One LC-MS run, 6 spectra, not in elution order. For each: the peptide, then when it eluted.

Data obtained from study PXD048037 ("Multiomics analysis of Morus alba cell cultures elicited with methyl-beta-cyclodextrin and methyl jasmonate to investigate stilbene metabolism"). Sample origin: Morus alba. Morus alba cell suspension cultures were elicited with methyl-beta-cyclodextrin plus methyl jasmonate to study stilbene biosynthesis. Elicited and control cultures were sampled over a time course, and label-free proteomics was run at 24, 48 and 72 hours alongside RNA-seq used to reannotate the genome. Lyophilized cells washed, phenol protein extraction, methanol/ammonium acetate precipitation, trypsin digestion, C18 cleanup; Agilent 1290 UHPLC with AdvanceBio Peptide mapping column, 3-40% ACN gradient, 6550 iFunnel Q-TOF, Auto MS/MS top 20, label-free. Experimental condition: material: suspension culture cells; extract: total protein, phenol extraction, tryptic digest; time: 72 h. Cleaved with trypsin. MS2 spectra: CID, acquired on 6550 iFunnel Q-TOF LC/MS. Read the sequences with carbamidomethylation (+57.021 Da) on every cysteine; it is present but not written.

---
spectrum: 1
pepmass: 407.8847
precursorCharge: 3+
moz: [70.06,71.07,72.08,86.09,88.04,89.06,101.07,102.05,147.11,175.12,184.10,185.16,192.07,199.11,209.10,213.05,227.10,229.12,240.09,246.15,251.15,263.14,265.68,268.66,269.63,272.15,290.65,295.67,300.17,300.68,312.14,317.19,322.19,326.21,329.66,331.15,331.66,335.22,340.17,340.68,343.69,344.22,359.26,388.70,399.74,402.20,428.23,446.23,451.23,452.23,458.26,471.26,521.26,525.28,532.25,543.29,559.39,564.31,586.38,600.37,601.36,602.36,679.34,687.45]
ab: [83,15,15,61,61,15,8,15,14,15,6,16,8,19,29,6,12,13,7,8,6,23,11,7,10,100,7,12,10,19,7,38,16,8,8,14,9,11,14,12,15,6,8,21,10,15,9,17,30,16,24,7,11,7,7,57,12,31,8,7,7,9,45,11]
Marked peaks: {"y1": 175.12, "y2": 246.15, "y3": 317.19, "y4": 446.23, "y5": 543.29, "y5++": 272.15, "y6++": 329.66, "b2": 209.10, "b3": 322.19, "b4": 451.23, "b5": 564.31, "b6": 679.34, "b6++": 340.17, "b7++": 388.70, "y3-NH3": 300.17, "y4-H2O": 428.23, "y5-H2O": 525.28, "y5-H2O++": 263.14, "precursor-NH3+++": 402.20, "internal PE-CO": 199.11, "internal PE": 227.10, "internal ID": 229.12, "internal HI": 251.15, "imm. P": 70.06, "imm. L/I": 86.09, "imm. D": 88.04}
Putative peptide: AHIEIDPEAAR (good, 90%)
Eluted at 33.0 min

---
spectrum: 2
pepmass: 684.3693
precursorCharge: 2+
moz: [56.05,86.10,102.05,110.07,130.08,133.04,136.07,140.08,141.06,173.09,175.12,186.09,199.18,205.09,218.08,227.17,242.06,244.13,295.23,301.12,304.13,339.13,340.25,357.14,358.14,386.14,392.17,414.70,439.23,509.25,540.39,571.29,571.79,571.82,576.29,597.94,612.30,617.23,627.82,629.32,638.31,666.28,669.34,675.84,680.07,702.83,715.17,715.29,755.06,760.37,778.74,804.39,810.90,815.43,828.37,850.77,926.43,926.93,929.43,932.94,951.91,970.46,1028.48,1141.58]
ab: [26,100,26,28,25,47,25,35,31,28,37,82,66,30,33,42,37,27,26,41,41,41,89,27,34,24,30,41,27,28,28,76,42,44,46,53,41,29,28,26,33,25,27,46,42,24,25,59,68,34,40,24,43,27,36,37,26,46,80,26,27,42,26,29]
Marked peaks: {"y1": 175.12, "y3": 392.17, "y6": 715.29, "y6++": 358.14, "y7": 828.37, "y8": 929.43, "y9": 1028.48, "y10": 1141.58, "y10++": 571.29, "y11++": 627.82, "b2": 227.17, "b3": 340.25, "a2": 199.18, "imm. L/I": 86.10, "imm. H": 110.07, "imm. C(cam)": 133.04}
Putative peptide: LLLVTLGEHGCR (good, 90%)
Eluted at 55.8 min

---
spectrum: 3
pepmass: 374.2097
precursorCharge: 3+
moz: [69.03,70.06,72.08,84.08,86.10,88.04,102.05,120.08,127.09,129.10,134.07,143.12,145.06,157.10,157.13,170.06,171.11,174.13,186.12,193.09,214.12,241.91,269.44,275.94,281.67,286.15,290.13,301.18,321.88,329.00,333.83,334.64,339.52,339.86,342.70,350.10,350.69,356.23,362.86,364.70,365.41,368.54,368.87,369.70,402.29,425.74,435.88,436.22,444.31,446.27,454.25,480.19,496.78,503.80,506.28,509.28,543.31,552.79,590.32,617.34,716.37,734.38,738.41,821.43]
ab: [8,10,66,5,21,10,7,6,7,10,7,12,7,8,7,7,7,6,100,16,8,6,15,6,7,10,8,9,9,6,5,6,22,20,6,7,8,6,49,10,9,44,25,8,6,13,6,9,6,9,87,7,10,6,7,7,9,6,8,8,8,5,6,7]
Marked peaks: {"y3": 301.18, "y5": 543.31, "y8++": 425.74, "y9++": 454.25, "y10++": 503.80, "b2": 214.12, "a2": 186.12, "precursor-NH3+++": 368.54, "internal VG": 157.10, "imm. P": 70.06, "imm. V": 72.08, "imm. K-NH3": 84.08, "imm. L/I": 86.10, "imm. E": 102.05}
Putative peptide: NVGLGHLEPGK (good, 95%)
Eluted at 32.9 min

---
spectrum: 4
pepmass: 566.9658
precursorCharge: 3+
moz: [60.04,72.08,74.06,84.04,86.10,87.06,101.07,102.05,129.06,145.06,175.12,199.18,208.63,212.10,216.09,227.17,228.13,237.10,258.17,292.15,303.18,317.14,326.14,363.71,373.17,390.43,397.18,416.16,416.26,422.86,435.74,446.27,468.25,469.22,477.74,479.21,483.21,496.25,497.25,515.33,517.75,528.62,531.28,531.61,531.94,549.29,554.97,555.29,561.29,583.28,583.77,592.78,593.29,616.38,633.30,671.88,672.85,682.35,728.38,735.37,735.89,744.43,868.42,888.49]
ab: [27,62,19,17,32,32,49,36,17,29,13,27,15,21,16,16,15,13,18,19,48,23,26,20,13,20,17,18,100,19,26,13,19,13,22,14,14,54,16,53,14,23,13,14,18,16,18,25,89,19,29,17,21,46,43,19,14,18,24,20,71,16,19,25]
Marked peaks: {"y1": 175.12, "y2": 303.18, "y3": 416.26, "y3++": 208.63, "y4": 515.33, "y4++": 258.17, "y5": 616.38, "y6": 744.43, "y8": 888.49, "b4": 397.18, "b5": 496.25, "b6": 583.28, "b7": 682.35, "b9": 868.42, "y8-H2O++": 435.74, "a5": 468.25, "a6": 555.29, "precursor-NH3+++": 561.29, "internal GS": 145.06, "internal PN": 212.10, "internal SQT": 317.14, "internal PNN": 326.14, "internal SVEG": 373.17, "imm. S": 60.04, "imm. V": 72.08, "imm. T": 74.06, "imm. E-H2O": 84.04, "imm. L/I": 86.10, "imm. N": 87.06, "imm. Q": 101.07}
Putative peptide: APNNVSVEGSQTVIQR (firm, 99%)
Eluted at 35.7 min

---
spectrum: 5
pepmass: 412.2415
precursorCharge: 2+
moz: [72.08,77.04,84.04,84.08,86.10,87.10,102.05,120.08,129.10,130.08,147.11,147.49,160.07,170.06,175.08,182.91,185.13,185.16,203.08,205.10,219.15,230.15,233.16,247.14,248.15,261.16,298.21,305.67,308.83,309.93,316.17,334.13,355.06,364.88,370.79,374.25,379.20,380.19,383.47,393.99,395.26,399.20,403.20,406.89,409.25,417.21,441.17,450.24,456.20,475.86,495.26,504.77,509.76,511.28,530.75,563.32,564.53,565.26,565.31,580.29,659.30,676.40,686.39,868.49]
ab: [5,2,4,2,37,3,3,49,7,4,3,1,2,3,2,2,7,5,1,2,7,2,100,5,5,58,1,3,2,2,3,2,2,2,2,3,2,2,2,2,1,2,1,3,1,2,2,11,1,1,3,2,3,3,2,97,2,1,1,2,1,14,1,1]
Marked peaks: {"y1": 147.11, "y3": 379.20, "y4": 450.24, "y5": 563.32, "y6": 676.40, "b2": 261.16, "b3": 374.25, "y1-H2O": 129.10, "y1-NH3": 130.08, "y2-H2O": 230.15, "a2": 233.16, "internal IA": 185.13, "internal AM": 203.08, "internal IAM": 316.17, "internal IAMT": 417.21, "imm. K-NH3": 84.08, "imm. L/I": 86.10, "imm. F": 120.08, "imm. L/I iso1": 87.10}
Putative peptide: FIIAMTK (firm, 98%)
Eluted at 50.9 min

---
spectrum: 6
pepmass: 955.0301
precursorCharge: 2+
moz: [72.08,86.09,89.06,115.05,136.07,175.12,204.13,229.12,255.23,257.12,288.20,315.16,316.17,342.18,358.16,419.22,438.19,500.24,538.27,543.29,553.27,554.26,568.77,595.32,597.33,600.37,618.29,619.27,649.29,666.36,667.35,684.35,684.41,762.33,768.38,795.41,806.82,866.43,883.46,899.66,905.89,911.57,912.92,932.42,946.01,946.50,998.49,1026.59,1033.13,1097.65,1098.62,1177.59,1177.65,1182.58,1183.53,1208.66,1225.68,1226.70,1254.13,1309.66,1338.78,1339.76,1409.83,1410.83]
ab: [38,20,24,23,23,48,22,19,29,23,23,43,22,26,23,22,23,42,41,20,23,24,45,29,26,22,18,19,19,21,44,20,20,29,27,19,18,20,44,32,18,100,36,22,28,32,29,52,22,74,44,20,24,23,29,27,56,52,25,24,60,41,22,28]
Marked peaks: {"y1": 175.12, "y2": 288.20, "y6": 600.37, "y9": 911.57, "y10": 1026.59, "y11": 1097.65, "y12": 1225.68, "y13": 1338.78, "y14": 1409.83, "b3": 315.16, "b5": 500.24, "b7": 684.35, "b9": 883.46, "b10": 998.49, "b13": 1309.66, "y12-NH3": 1208.66, "b6-H2O": 553.27, "b6-NH3": 554.26, "b7-H2O": 666.36, "b7-NH3": 667.35, "b8-NH3": 795.41, "b9-NH3": 866.43, "precursor-H2O++": 946.01, "precursor-NH3++": 946.50, "imm. V": 72.08, "y14 iso1": 1410.83}
Putative peptide: NTVNAALQADPTLAAGLIR (firm, 98%)
Eluted at 73.8 min